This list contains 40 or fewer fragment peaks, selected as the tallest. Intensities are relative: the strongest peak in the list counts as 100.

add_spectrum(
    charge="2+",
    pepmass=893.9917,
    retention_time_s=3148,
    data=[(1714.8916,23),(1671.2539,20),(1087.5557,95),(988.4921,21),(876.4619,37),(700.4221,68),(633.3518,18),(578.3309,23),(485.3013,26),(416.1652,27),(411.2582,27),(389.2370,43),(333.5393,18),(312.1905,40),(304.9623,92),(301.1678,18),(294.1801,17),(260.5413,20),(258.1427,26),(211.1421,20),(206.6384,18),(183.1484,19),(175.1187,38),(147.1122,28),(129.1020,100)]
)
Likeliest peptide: KFGQYAGHVVPTILEK [fairly high, 90%]
Molecular formula: C84H131N21O22 | Monoisotopic mass: 1785.9778 Da | Intensity explained: 56% | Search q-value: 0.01 | Source protein: Cytoskeleton-associated protein 5 (Ckap5, A2AGT5)
Peaks accounted for: 129.1020 (y1-H2O), 147.1122 (y1), 258.1427 (y2-H2O), 294.1801 (internal PTI-H2O), 312.1905 (internal PTI), 389.2370 (y3), 411.2582 (internal VPTI), 485.3013 (y4-NH3), 700.4221 (y6), 988.4921 (b9), 1087.5557 (b10)

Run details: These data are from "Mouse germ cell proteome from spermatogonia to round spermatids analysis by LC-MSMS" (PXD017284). The biological source of the sample is Mus musculus. Sample details: material: male germ cells; fraction: fraction 5. Enzymatic digestion was performed using trypsin. Tandem mass spectra were obtained on Q Exactive HF by means of HCD fragmentation.